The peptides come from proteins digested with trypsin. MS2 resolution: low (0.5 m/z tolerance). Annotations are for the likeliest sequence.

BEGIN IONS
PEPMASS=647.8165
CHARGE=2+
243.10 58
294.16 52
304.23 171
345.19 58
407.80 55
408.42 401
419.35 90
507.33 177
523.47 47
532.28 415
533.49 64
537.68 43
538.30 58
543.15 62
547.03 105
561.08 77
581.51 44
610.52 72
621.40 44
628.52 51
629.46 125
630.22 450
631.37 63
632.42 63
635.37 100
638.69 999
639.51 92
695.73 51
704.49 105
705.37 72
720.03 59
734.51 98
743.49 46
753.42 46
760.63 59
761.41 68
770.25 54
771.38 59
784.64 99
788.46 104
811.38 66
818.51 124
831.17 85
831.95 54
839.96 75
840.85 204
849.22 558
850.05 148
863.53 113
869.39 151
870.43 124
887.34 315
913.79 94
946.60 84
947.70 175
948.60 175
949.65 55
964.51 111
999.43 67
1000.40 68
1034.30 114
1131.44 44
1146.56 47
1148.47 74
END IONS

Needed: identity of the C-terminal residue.
Lysine, symbol K.

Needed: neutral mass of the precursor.
The calculation (m/z − 1.00728) × 2 returns 1293.618 Da.

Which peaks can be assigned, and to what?
243.10 → y2-H2O
408.42 → y3
507.33 → y4
543.15 → b5-H2O
547.03 → y9^2+
561.08 → b5
638.69 → p-H2O^2+
734.51 → y6
770.25 → b7-H2O
771.38 → b7-NH3
788.46 → b7
863.53 → y7
869.39 → b8-H2O
887.34 → b8
946.60 → y8-H2O
964.51 → y8
1034.30 → b9
1131.44 → b10-NH3
1148.47 → b10

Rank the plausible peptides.
DSQTENLVFNK, very high

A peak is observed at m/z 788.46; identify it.
m/z 788.46 corresponds to b7, i.e. the first 7 residues (DSQTENL), charge 1+.

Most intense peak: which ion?
The peak at m/z 638.69 is p-H2O^2+: the whole peptide after loss of water.